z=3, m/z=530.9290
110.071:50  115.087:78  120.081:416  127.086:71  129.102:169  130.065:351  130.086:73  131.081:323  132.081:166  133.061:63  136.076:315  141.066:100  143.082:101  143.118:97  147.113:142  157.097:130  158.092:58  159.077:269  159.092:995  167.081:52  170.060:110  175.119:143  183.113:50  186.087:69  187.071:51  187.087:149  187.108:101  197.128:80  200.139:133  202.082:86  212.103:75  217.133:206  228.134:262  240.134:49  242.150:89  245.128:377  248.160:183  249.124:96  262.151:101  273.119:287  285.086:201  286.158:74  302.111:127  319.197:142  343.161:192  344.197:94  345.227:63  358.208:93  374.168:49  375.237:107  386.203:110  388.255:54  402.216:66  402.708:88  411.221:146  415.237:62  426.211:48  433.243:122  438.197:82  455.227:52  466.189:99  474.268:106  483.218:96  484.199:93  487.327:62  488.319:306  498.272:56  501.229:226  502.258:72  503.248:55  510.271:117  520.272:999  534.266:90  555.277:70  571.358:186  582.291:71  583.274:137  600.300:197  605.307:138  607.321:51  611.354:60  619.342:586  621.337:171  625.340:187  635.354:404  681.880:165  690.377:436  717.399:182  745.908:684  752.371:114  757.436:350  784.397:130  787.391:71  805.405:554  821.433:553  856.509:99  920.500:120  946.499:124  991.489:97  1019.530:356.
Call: SANLDVWDAVSNATK
Certainty: 99%
Could also be: none close
Molecular formula: C68H107N19O25 | Calculated monoisotopic mass: 1589.7686 Da | Matched intensity: 46% | Protein match: Outer membrane protein beta-barrel domain-containing protein (PBR_2304, D8DU39) | Location: 175-189 | Neutral mass: 1589.765 Da | Stretches of unproven order: none
Interpreted peaks:
y5+ 520.272
W immonium 159.092
y6+ 619.342
y8+ 805.405
y7+ 690.377
a2+ 131.081
b3+ 273.119
b2+ 159.077
int. NL 228.134
b5+ 501.229
b6+ 600.300
int. NLD 343.161
y2+ 248.160
y1-H2O+ 129.102
y1+ 147.113
y3+ 319.197
b6-NH3+ 583.274
int. NL-CO 200.139
int. WD 302.111
y4+ 433.243
y14++ 752.371
b4+ 386.203
int. VS 187.108
b2-H2O+ 141.066
y9+ 991.489
b5-H2O+ 483.218
b5-NH3+ 484.199
a4+ 358.208
int. SN 202.082
y1-NH3+ 130.086
y5-H2O+ 502.258
y8-H2O+ 787.391
b6-H2O+ 582.291
int. AN 186.087
int. AN-CO 158.092
y5-NH3+ 503.248
int. DA 187.071
int. SNAT 374.168
Likely co-fragmented peptide: AAVWM[+15.9949]LLSR, charge 2, m/z 531.79; its peaks: b2+ 143.082, y1+ 175.119, b3+ 242.150, y2+ 262.151, y3+ 375.237, y4+ 488.319, y5+ 635.354, y6+ 821.433, y7+ 920.500

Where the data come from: The analysed material came from Segatella baroniae B14. Protein extraction, SDS-PAGE, in-gel tryptic digest, STAGE tips; nano-LC (C18, 110 min gradient) on Q Exactive HF-X, label-free quantification with MaxQuant. Sample conditions: strain: B14; material: cells; medium: M2-B. Cleavage enzyme: trypsin. These are HCD spectra.